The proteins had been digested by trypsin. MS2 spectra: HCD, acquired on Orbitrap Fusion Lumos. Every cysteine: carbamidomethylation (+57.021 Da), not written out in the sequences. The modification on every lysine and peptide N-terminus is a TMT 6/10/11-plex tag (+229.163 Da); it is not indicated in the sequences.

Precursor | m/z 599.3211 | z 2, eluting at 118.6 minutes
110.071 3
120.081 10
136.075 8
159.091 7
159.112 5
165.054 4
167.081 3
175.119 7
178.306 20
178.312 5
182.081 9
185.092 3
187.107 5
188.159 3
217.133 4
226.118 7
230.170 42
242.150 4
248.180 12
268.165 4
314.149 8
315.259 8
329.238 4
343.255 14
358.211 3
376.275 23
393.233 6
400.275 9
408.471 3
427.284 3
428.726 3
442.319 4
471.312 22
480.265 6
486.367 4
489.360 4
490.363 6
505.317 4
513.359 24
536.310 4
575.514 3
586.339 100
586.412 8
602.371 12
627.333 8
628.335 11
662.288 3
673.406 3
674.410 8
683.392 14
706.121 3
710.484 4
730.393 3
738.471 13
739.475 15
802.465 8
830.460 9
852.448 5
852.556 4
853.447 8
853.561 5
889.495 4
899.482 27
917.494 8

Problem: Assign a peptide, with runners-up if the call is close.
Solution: LQDPFSVY (firm, 99%)

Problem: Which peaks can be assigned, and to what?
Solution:
  182.08 y1
  343.26 b1
  471.31 b2
  586.34 b3
  683.39 b4
  830.46 b5
  917.49 b6
  899.48 b6-H2O
  315.26 a1
  802.47 a5
  889.50 a6
  120.08 immonium F
  136.08 immonium Y
  230.17 whole tag